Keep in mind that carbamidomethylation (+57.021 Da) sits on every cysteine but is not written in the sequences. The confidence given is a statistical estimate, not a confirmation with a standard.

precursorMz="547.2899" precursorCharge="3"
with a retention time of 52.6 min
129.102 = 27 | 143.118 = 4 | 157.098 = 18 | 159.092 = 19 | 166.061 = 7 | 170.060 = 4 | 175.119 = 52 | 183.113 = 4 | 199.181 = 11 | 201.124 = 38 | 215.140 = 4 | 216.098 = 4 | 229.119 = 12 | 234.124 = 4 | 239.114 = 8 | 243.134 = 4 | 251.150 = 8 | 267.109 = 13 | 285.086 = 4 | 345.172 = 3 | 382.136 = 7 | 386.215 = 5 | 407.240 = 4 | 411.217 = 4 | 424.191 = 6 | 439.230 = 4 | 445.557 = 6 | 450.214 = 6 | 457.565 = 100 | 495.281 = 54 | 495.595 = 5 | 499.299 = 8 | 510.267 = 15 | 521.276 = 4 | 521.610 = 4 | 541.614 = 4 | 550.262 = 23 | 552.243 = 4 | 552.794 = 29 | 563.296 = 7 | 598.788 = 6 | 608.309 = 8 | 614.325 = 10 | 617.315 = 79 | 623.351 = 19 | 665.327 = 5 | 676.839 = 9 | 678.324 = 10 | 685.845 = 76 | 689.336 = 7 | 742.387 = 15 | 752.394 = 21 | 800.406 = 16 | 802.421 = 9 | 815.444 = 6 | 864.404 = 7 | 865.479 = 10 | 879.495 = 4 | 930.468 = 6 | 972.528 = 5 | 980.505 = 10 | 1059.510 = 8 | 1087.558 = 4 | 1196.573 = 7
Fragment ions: 175.12 [y1+ +R], 550.26 [y4+ +PYD], 495.28 [y8++], 552.79 [y9++ +D], 617.32 [y10++ +E], 685.85 [y11++ +H], 457.57 [y11+++], 742.39 [y12++ +I], 157.10 [b1+ +(carb)-L], 407.24 [b3+ +IH], 689.34 [y5-NH3+], 345.17 [y5-NH3++], 802.42 [y6-NH3+], 972.53 [y8-NH3+], 1087.56 [y9-NH3+], 608.31 [y10-H2O++], 676.84 [y11-H2O++], 129.10 [a1+], 541.61 [precursor-NH3+++], 239.11 [int. HE-CO], 251.15 [int. IH], 267.11 [int. HE], 382.14 [int. HED]
Plausible peptides:
* (carb)-LIHEDGIIRPYDR | 99%
PTMs: carbamylation on the N-terminus
Elemental formula: C72H114N22O22
Precursor error: +0.0 ppm
Backbone bonds with an ion: 7 of 12
From protein: Intermembrane lipid transfer protein VPS13C (VPS13C, Q709C8)
Position in protein: 3599-3611
Precursor neutral mass: 1638.848 Da
Order taken from the database: G6-R9, P10-D12

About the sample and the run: Derived from Homo sapiens. Recorded for this sample: clinical group: histologically normal; time: adult; material: CD4+ T cells; extract: basic reversed-phase peptide fractionation; method: basic reversed-phase fractionation, LTQ Orbitrap Elite; fraction: 09. The proteins had been digested by trypsin. Spectra were acquired by HCD fragmentation.